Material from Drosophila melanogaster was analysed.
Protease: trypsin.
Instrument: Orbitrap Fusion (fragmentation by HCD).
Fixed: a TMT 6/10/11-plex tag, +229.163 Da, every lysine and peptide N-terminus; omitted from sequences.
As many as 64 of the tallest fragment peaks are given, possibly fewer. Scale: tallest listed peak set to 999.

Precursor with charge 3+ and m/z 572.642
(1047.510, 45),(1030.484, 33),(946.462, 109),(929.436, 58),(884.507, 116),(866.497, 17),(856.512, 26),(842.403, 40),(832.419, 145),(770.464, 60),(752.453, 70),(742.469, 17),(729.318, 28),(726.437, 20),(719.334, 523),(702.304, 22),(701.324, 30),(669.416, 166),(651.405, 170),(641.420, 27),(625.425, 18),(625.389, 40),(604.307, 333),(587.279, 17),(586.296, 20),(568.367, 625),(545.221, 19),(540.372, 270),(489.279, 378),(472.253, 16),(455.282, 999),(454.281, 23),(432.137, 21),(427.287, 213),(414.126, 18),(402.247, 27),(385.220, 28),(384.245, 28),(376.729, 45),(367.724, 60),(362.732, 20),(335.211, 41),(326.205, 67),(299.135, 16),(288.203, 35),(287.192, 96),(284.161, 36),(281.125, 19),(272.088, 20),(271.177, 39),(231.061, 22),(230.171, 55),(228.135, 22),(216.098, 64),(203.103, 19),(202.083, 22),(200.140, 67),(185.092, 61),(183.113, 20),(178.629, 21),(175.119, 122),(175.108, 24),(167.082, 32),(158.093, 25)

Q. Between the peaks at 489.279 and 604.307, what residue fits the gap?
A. The difference is 115.028, which corresponds to aspartate (D), residue mass 115.027.

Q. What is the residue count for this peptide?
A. 14 residues long.

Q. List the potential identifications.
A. GPAITTNIDDSNLR, probability 99%

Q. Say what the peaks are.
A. 158.093 is y1-NH3+; 175.108 is internal TT-CO; 175.119 is y1+; 185.092 is internal TT-H2O; 200.140 is internal NI-CO; 202.083 is internal SN; 203.103 is internal TT; 216.098 is internal TN; 228.135 is internal NI; 230.171 is tag ion; 231.061 is internal DD; 271.177 is y2-NH3+; 287.192 is b1+; 288.203 is y2+; 384.245 is b2+; 385.220 is y3-NH3+; 402.247 is y3+; 427.287 is a3+; 432.137 is internal DDSN; 455.282 is b3+; 472.253 is y4-NH3+; 489.279 is y4+; 540.372 is a4+; 568.367 is b4+; 586.296 is y5-H2O+; 587.279 is y5-NH3+; 604.307 is y5+; 641.420 is a5+; 651.405 is b5-H2O+; 669.416 is b5+; 701.324 is y6-H2O+; 702.304 is y6-NH3+; 719.334 is y6+; 742.469 is a6+; 752.453 is b6-H2O+; 770.464 is b6+; 832.419 is y7+; 856.512 is a7+; 866.497 is b7-H2O+; 884.507 is b7+; 929.436 is y8-NH3+; 946.462 is y8+; 1030.484 is y9-NH3+; 1047.510 is y9+

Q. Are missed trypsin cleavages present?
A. No missed cleavages.

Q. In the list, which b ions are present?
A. b1, b2, b3, b4, b5, b6 and b7.